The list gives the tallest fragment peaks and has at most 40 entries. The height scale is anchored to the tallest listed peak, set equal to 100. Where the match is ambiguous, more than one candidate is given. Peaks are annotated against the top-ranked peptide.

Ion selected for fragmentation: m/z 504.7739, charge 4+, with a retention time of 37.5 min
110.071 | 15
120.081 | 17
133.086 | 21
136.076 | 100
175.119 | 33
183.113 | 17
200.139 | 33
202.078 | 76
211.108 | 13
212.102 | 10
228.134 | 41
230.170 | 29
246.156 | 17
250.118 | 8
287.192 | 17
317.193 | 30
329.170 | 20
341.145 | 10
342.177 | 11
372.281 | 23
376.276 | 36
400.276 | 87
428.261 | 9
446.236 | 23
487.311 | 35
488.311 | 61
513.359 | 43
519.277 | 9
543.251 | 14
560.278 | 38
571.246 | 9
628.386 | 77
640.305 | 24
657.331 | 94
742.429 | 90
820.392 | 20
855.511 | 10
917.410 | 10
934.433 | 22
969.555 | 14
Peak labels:
y_1 175.12
y_2 246.16
y_3 317.19
y_4 446.24
y_5 560.28
y_6 657.33
y_6²⁺ 329.17
y_7 820.39
y_8 934.43
b_1 287.19
b_2 400.28
b_3 513.36
b_4 628.39
b_5 742.43
b_6 855.51
b_7 969.56
y_5-NH3 543.25
y_6-NH3 640.31
y_8-NH3 917.41
a_2 372.28
internal NL-CO 200.14
internal PN 212.10
internal NL 228.13
internal PNE 341.15
internal NLN 342.18
immonium Y 136.08
cleaved tag 230.17
Proposed peptide: [+229.1629]-GILDNLNLNYPNEAAR
Posterior probability: 0.99
Modifications: a TMT 6/10/11-plex tag on the N-terminus; Theoretical neutral mass: 2015.0639 Da; Mass error: +1.3 ppm; Intensity explained: 74%; Order not fixed by the main ion series: none

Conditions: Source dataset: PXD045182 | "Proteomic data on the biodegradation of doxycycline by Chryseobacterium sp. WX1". Source species: Chryseobacterium sp. P567. Sample details: strain: WX1; material: cells; time: 24 h; medium: doxycycline degradation medium. Proteins were proteolysed with trypsin. The fragmentation method was HCD, and the measurements were made on Orbitrap Exploris 480.